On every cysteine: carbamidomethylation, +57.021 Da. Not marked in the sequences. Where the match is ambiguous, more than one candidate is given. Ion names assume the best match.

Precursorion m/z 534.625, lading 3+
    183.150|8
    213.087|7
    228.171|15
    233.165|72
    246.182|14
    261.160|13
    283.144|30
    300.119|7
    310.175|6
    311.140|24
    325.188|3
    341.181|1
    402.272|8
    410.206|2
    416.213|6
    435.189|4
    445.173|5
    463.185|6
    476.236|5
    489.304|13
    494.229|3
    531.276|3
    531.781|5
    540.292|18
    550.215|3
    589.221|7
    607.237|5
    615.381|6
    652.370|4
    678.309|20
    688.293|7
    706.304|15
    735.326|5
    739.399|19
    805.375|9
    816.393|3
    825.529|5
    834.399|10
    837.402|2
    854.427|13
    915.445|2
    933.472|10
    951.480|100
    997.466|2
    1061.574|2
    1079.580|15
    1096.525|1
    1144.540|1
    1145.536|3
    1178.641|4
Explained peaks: 951.480 (y9), 233.165 (a2), 283.144 (internal-FY-CO), 311.140 (internal-FY), 739.399 (y7), 540.292 (y10(2+)), 1079.580 (y10), 228.171 (y2-H2O), 246.182 (y2), 261.160 (b2), 489.304 (y5), 854.427 (y8), 933.472 (b8-NH3), 402.272 (y4), 300.119 (internal-PDS), 213.087 (internal-PD), 463.185 (internal-PDSY), 607.237 (internal-PDSYSG), 531.781 (y10-NH3(2+)), 652.370 (y6), 1178.641 (y11), 550.215 (internal-PDSYS), 410.206 (internal-FYV), 837.402 (y8-NH3), 1061.574 (y10-H2O), 341.181 (internal-KPD)
Interpretation: LFYVKPDSYSGVVK (very high)
PTMs: none
Chemical formula: C77H116N16O21
Calculated monoisotopic mass: 1600.8501 Da
Intensity explained: 75%
Cleavages seen: 10 of 13
Protein: Leukocyte cell-derived chemotaxin-2 isoform X1 (LOC106604583, A0A1S3RSY3)
Protein positions: 150-163
Protein's organism: Salmo salar

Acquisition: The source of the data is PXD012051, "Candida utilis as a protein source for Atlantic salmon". Taxonomy: Salmo salar. Experimental condition: material: blood plasma. Digestion was done with trypsin. Source instrument: Q Exactive.